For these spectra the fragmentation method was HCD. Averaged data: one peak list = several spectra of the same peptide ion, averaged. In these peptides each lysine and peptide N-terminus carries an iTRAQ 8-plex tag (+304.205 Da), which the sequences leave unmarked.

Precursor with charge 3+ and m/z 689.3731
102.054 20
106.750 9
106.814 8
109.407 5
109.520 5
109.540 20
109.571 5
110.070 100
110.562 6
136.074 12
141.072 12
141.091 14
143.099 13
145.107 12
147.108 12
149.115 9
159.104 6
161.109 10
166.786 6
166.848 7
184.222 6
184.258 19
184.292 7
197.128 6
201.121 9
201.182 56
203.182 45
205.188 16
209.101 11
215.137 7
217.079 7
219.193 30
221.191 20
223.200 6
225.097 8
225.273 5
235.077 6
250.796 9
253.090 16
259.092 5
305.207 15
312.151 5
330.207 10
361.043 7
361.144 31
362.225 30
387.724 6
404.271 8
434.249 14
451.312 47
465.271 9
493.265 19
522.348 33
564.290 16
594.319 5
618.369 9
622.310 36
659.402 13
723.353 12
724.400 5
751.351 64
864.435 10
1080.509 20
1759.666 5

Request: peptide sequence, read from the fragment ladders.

Precursor (3+) at m/z 689.3731: neutral mass 2065.097 Da.

y ions, from the C-terminus, starting at water plus a proton (19.018):
y1 451.312: +432.294 = K(+304.21)
y2 522.348: +71.036 = A
y3 659.402: +137.054 = H
MH+ - last y ion: 1406.70 = residues not identified by this step

Starting from a proton (1.007), the b series reads from the N-terminus:
b1 362.225: +361.218 = G with the terminal +304.21
b2 493.265: +131.040 = M
b3 622.310: +129.045 = E
b4 751.351: +129.041 = E
b5 864.435: +113.084 = L/I
b7 1080.509: +216.074 = a gap that may be C + L/I, or D + T, or E + S (this step gives no order)

Joining the ladders at b 1080.509 and y 659.402: 327.20 = residues not identified by this step

Sequence with mass gaps: GMEEL[216.074][327.20]HAK. Any L could be I.

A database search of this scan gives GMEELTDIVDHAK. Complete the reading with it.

216.074 = TD (calculated 216.075)
327.20 = IVD (calculated 327.179)
Calculated mass 2065.098 Da; observed 2065.097 Da.

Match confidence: 99%
Assigned peaks: 110.070 is H immonium, 751.351 is b4, 451.312 is y1, 622.310 is b3, 522.348 is y2, 362.225 is b1, 102.054 is E immonium, 1080.509 is b7, 493.265 is b2, 305.207 is intact tag, 659.402 is y3, 723.353 is a4, 864.435 is b5, 330.207 is y3^2, 465.271 is a2, 387.724 is y4^2, 594.319 is a3